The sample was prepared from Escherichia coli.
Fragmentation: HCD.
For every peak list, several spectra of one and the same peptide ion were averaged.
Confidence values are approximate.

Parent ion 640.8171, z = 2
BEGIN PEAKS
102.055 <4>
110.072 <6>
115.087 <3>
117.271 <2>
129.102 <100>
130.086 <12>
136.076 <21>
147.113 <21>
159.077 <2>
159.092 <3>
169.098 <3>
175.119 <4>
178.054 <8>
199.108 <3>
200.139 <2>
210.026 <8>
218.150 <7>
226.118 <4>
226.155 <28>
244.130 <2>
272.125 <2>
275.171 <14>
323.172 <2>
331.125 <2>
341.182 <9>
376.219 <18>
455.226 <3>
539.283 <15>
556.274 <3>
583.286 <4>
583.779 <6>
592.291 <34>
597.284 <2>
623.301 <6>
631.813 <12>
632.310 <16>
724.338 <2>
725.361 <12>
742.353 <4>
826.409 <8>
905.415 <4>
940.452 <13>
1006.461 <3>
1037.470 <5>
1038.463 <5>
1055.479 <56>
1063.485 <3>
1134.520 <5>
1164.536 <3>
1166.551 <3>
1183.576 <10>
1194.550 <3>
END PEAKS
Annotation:
y1-H2O	129.102
y1-NH3	130.086
Imm-Y	136.076
y1	147.113
internal-TG	159.077
Imm-W	159.092
y2-H2O	200.139
y2	218.150
b2	226.155
internal-KD	244.130
y3	275.171
b3-H2O	323.172
internal-DNT	331.125
b3	341.182
y4	376.219
b4	455.226
y5	539.283
b5	556.274
y10-H2O^2	583.286
y10-NH3^2	583.779
y10^2	592.291
parent-H2O^2	631.813
parent-NH3^2	632.310
b6-H2O	724.338
y6	725.361
b6	742.353
y7	826.409
b7	905.415
y8	940.452
b8	1006.461
y9-H2O	1037.470
y9-H2O isotope	1038.463
y9	1055.479
b9	1063.485
b10	1134.520
y10-NH3	1166.551
y10	1183.576
Proposed sequence: PKDNTWYTGAK (very high)
Mods: none
Molecular formula: C58H85N15O18
Calculated monoisotopic mass: 1279.6197 Da
Backbone bonds with an ion: 10 of 10
Protein's organism: Escherichia coli